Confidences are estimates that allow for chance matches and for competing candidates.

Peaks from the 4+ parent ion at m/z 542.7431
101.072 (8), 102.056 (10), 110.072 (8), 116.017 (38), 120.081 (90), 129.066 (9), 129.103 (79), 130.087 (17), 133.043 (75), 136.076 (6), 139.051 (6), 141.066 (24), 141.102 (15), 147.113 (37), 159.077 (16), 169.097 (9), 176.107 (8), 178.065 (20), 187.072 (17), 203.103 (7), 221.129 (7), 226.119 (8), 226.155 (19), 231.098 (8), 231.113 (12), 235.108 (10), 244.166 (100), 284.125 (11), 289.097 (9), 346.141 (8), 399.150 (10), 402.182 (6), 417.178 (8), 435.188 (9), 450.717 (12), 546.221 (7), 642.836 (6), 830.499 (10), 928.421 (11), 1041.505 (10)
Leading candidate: ADFTEC[Carbamidomethyl]C[Carbamidomethyl]PADDKAGC[Carbamidomethyl]LIPK (high)
Molecular formula: C90H142N24O32S3 | Matched intensity: 68% | Cleavages seen: 5 of 18 | From protein: Albumin (ALB, A0A3Q2I2E9) | Taxon: Equus caballus | Precursor neutral mass: 2166.943 Da | Order taken from the database: A1-D2, F3-T4, E5-C7, P8-I17
Peak identities: 102.056 (imm E) | 120.081 (imm F) | 129.103 (y1-H2O) | 130.087 (y1-NH3) | 133.043 (imm C(cam)) | 147.113 (y1) | 159.077 (a2) | 187.072 (b2) | 226.155 (y2-H2O) | 244.166 (y2) | 284.125 (int(PAD)) | 289.097 (int(AGC[Carbamidomethyl])) | 399.150 (int(PADD)) | 402.182 (int(AGC[Carbamidomethyl]L)) | 417.178 (b4-H2O) | 435.188 (b4) | 546.221 (b5-H2O) | 642.836 (y12^2+)

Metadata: This sample is of Equus caballus origin. Synovial fluid from horses with varying osteoarthritis severity was analysed by label-free proteomics, both native and after ProteoMiner depletion. The study aims to find protein markers that stratify osteoarthritis severity. Synovial fluid treated with hyaluronidase and filtered; native or ProteoMiner-depleted; trypsin (plus Lys-C for depleted) digestion; nanoLC Q Exactive, 60, 90 or 120 min gradients. Sample conditions: material: synovial fluid; extract: native (no depletion). Protease used: trypsin. Tandem mass spectra were obtained on Q Exactive.